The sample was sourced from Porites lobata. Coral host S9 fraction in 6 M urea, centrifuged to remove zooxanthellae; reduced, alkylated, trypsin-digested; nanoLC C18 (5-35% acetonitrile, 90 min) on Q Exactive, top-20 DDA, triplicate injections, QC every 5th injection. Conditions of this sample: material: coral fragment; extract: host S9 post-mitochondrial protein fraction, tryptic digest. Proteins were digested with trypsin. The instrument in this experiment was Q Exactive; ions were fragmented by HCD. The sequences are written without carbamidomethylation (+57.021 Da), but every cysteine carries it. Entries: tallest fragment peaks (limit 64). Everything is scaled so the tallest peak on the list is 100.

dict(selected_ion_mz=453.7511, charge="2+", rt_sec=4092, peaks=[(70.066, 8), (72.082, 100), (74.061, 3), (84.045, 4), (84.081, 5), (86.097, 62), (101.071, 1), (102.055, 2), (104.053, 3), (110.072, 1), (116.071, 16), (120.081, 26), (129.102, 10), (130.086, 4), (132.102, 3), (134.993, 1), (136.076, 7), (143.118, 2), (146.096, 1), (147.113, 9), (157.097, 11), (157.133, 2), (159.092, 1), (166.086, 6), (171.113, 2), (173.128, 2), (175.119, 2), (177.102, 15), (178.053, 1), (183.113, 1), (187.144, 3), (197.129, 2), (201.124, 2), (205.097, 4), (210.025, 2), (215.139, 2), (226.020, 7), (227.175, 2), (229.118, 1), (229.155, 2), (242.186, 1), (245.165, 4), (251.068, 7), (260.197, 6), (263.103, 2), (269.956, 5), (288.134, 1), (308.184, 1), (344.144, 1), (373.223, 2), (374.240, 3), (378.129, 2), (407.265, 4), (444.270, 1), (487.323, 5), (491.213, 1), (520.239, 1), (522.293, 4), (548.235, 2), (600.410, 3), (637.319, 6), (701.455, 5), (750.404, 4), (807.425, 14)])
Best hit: VGLDDFLK 0.99
Modified residues: none
Molecular formula: C42H67N9O13
Theoretical neutral mass: 905.4858 Da
Mass error: +2.0 ppm
Bond coverage: 7 of 7
Stretches of unproven order: none
Fragment assignments: 72.08 (V immonium), 84.08 (K-NH3 immonium), 86.10 (L/I immonium), 120.08 (F immonium), 129.10 (a2), 130.09 (y1-NH3), 143.12 (int GL-CO), 147.11 (y1), 157.10 (b2), 171.11 (int GL), 201.12 (int LD-CO), 229.12 (int LD), 242.19 (a3), 260.20 (y2), 263.10 (int DF), 344.14 (int LDD), 378.13 (int DDF), 407.27 (y3), 491.21 (int LDDF), 522.29 (y4), 637.32 (y5), 750.40 (y6), 807.43 (y7)